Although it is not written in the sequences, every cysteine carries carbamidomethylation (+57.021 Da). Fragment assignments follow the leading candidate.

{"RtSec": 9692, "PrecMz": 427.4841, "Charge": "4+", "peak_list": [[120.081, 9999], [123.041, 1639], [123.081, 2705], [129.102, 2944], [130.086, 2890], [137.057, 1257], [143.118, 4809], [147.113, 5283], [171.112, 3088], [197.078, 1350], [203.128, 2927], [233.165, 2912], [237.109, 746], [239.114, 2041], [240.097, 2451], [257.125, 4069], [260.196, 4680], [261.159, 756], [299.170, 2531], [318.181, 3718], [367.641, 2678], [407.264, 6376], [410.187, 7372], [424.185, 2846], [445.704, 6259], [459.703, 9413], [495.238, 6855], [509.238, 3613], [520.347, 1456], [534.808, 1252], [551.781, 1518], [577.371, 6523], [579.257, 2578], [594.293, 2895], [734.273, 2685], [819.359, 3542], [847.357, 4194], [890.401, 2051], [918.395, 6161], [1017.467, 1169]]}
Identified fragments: {"147.113": "y1+ +K", "260.196": "y2+ +L", "407.264": "y3+ +F", "520.347": "y4+ +I", "577.371": "y5+ +G", "171.112": "b2+ +AV", "299.170": "b3+ +Q", "734.273": "b7+", "847.357": "b8+ +L", "918.395": "b9+ +A", "1017.467": "b10+ +V", "129.102": "y1-H2O+", "130.086": "y1-NH3+", "143.118": "a2+", "819.359": "a8+", "890.401": "a9+", "233.165": "internal-IF-CO", "257.125": "internal-QQ", "261.159": "internal-IF", "318.181": "internal-GIF", "120.081": "immonium F"}
Likeliest peptide: AVQQPDGLAVLGIFLK and a calcium ion in place of two protons (+37.947 Da), position not fixed by the fragments
ID confidence: 90%
Lower-ranked matches: none found
Source protein: Carbonic anhydrase 2 (Ca2, P00920)
Protein positions: 133-148
Taxon: Mus musculus

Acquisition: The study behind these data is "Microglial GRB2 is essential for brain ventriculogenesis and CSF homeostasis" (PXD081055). The sample analysed here came from Mus musculus. Conditions of this sample: material: whole brain; genotype: wild type (Grb2 fl/fl control). Protease used: trypsin. The fragmentation method was HCD, and the measurements were made on Q Exactive Plus.